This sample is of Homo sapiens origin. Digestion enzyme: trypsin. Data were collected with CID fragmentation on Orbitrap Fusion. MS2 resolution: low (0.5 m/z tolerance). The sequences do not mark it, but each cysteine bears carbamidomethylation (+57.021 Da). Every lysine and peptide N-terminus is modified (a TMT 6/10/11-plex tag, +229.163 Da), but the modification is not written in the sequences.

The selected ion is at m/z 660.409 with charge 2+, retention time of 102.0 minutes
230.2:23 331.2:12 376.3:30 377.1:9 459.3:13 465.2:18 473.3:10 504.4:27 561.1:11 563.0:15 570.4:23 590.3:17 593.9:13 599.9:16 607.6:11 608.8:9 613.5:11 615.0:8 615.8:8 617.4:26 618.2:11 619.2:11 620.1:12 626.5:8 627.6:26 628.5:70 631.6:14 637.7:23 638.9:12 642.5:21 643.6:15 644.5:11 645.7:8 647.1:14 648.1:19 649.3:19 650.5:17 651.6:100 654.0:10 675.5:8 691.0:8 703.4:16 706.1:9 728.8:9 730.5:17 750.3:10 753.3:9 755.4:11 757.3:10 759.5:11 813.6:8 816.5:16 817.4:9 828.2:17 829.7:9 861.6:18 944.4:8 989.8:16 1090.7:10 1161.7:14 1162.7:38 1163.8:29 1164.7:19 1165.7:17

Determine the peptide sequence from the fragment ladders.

A neutral mass of 1318.803 Da follows from the precursor at m/z 660.409 with charge 2+.

y-ion series, C-terminus onward, starting at 19.018 (water plus a proton):
y1 376.3: +357.3 = K(+229.16)
y2 504.4: +128.1 = Q
y3 617.4: +113.0 = L/I
y4 730.5: +113.1 = L/I
y5 861.6: +131.1 = M
From the last y ion to the whole peptide (MH+): 458.2 = a gap, perhaps D + N, or Q + T, after taking off the terminal +229.16

b ladder, read from the N-terminal end, beginning with a proton (1.007):
b1 331.2: +330.2 = T with the terminal +229.16
b2 459.3: +128.1 = Q
b3 590.3: +131.0 = M
b4 703.4: +113.1 = L/I
b5 816.5: +113.1 = L/I
b6 944.4: +127.9 = Q
Whole peptide (MH+, less water) minus the last b ion: 357.4 = K(+229.16)

The peptide in the match is TQMLLQK, at 1318.805 Da by calculation. These steps cannot tell L from I.

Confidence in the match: 99%
Peaks accounted for: y1 at 376.3; y2 at 504.4; y3 at 617.4; y4 at 730.5; y5 at 861.6; b1 at 331.2; b2 at 459.3; b3 at 590.3; b4 at 703.4; b5 at 816.5; b6 at 944.4; a4 at 675.5; precursor-H2O 2+ at 651.6; y3 M+1 at 618.2; b5 M+1 at 817.4